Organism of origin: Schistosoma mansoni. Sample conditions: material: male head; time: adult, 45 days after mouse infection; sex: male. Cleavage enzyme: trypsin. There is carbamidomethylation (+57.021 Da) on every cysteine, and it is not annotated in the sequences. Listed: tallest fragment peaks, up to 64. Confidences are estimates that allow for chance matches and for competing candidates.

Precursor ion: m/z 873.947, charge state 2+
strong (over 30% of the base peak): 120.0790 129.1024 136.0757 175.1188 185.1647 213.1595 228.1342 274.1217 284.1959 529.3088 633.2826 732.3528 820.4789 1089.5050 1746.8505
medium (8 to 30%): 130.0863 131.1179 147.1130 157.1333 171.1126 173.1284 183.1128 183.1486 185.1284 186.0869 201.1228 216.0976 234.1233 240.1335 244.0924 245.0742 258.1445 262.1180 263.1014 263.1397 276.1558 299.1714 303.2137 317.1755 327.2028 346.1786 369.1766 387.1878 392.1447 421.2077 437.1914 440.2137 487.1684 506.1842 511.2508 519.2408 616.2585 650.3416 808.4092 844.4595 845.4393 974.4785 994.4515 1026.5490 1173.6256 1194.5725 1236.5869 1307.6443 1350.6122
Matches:
#1 LVALNFDEIVNNEEK (confidence 99%)
Elemental formula: C77H123N19O27 | Bonds covered: 11 of 14 | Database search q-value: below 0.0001
Fragment matches: 120.0790 is imm F; 129.1024 is y1-H2O+; 130.0863 is y1-NH3+; 147.1130 is y1+; 157.1333 is internal-AL-CO; 171.1126 is internal-VA; 185.1284 is internal-AL; 185.1647 is a2+; 213.1595 is b2+; 216.0976 is internal-NE-CO; 228.1342 is internal-LN; 234.1233 is internal-NF-CO; 244.0924 is internal-NE; 258.1445 is y2-H2O+; 262.1180 is internal-NF; 263.1014 is internal-FD; 276.1558 is y2+; 284.1959 is b3+; 299.1714 is internal-ALN; 327.2028 is internal-IVN; 387.1878 is y3-H2O+; 392.1447 is internal-FDE; 506.1842 is internal-NFDE; 519.2408 is y4+; 616.2585 is y5-NH3+; 633.2826 is y5+; 732.3528 is y6+; 808.4092 is y14-H2O++; 845.4393 is y7+; 974.4785 is y8+; 1089.5050 is y9+; 1350.6122 is y11+